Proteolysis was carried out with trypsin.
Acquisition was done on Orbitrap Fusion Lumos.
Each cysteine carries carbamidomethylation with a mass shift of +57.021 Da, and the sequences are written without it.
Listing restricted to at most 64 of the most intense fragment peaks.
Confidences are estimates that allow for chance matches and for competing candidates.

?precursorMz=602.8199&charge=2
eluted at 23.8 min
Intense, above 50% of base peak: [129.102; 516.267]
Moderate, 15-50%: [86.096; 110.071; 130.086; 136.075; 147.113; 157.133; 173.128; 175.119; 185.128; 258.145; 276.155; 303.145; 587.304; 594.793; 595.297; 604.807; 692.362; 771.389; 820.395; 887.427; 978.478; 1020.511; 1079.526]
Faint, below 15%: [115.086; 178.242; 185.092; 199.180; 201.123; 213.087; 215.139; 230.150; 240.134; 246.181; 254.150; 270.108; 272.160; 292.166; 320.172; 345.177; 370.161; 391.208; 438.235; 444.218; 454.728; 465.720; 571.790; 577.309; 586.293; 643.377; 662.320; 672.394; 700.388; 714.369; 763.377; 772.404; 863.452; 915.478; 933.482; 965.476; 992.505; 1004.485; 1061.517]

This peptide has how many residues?
12 residues.

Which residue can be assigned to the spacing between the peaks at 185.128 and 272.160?
Spacing 87.032 -> serine (S), residue mass 87.032.

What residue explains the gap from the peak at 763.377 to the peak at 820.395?
Gap of 57.018 observed, consistent with residue mass 57.021 for glycine (G).

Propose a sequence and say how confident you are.
AISIGTSHGAYK - 99%

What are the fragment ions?
y1 at 147.113, y4 at 438.235, y6 at 662.320, y7 at 763.377, y8 at 820.395, y9 at 933.482, y10 at 1020.511, b2 at 185.128, b3 at 272.160, y1-H2O at 129.102, y1-NH3 at 130.086, y2-H2O at 292.166, y9-H2O at 915.478, b3-H2O at 254.150, a2 at 157.133, SIG-H2O internal at 240.134, SIG internal at 258.145, immonium L/I at 86.096, immonium H at 110.071, immonium Y at 136.075

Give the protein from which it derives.
Fructose-1,6-bisphosphate aldolase, class II (fba, A0A2A6ECV4), residues 184 to 195.

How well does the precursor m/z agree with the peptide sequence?
Calculation gives m/z 602.8197, hence an error of +0.4 ppm.

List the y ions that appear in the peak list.
y1, y4, y6, y7, y8, y9 and y10.

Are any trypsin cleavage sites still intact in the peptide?
No site was missed.